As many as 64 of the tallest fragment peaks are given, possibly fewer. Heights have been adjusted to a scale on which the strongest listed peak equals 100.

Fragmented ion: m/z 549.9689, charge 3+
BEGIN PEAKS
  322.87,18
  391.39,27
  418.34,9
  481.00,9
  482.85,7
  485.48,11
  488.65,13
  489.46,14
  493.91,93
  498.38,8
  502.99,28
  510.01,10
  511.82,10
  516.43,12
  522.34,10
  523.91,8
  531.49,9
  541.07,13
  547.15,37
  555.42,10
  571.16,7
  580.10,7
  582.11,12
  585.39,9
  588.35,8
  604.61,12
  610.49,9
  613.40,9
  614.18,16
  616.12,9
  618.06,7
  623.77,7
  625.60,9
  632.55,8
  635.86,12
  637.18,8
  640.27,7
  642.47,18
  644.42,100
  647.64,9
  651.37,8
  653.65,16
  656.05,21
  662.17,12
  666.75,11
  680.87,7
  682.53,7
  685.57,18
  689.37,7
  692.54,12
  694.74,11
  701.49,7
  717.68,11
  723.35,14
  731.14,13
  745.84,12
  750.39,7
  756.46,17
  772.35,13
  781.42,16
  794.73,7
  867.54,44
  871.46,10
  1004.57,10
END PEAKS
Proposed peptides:
1) RVELSGPKHPEGVSR [secure]
Modifications: none; Calculated mass: 1646.8853 Da; Precursor error: -0.2 ppm; Explained intensity: 46%; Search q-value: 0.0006; Source protein: Septin-9 isoform X1 (SEPTIN9, A0A6J0T3T9); Protein positions: 95-109; Taxon: Pogona vitticeps
Annotation:
BEGIN PEAKS
  322.87,18 <y(6)²⁺>
  391.39,27 <y(7)²⁺>
  418.34,9 <y(4)>
  481.00,9 <n/a>
  482.85,7 <n/a>
  485.48,11 <n/a>
  488.65,13 <n/a>
  489.46,14 <n/a>
  493.91,93 <b(9)-H2O²⁺>
  498.38,8 <b(4)>
  502.99,28 <b(9)²⁺>
  510.01,10 <n/a>
  511.82,10 <n/a>
  516.43,12 <n/a>
  522.34,10 <n/a>
  523.91,8 <n/a>
  531.49,9 <n/a>
  541.07,13 <n/a>
  547.15,37 <y(5)>
  555.42,10 <n/a>
  571.16,7 <n/a>
  580.10,7 <n/a>
  582.11,12 <n/a>
  585.39,9 <b(5)>
  588.35,8 <n/a>
  604.61,12 <n/a>
  610.49,9 <n/a>
  613.40,9 <n/a>
  614.18,16 <n/a>
  616.12,9 <b(11)²⁺>
  618.06,7 <n/a>
  623.77,7 <n/a>
  625.60,9 <n/a>
  632.55,8 <y(12)²⁺>
  635.86,12 <n/a>
  637.18,8 <n/a>
  640.27,7 <n/a>
  642.47,18 <b(6)>
  644.42,100 <y(6) or b(12)²⁺>
  647.64,9 <n/a>
  651.37,8 <n/a>
  653.65,16 <n/a>
  656.05,21 <n/a>
  662.17,12 <n/a>
  666.75,11 <n/a>
  680.87,7 <n/a>
  682.53,7 <n/a>
  685.57,18 <n/a>
  689.37,7 <n/a>
  692.54,12 <n/a>
  694.74,11 <n/a>
  701.49,7 <n/a>
  717.68,11 <n/a>
  723.35,14 <n/a>
  731.14,13 <n/a>
  745.84,12 <n/a>
  750.39,7 <n/a>
  756.46,17 <n/a>
  772.35,13 <n/a>
  781.42,16 <y(7)>
  794.73,7 <n/a>
  867.54,44 <b(8)>
  871.46,10 <n/a>
  1004.57,10 <b(9)>
END PEAKS

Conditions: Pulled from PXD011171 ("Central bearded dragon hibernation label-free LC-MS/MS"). The origin of the sample is Pogona vitticeps. Protein cleavage by trypsin. Instrument: Orbitrap Fusion Lumos. Low-resolution MS/MS; allow 0.5 m/z on fragment masses.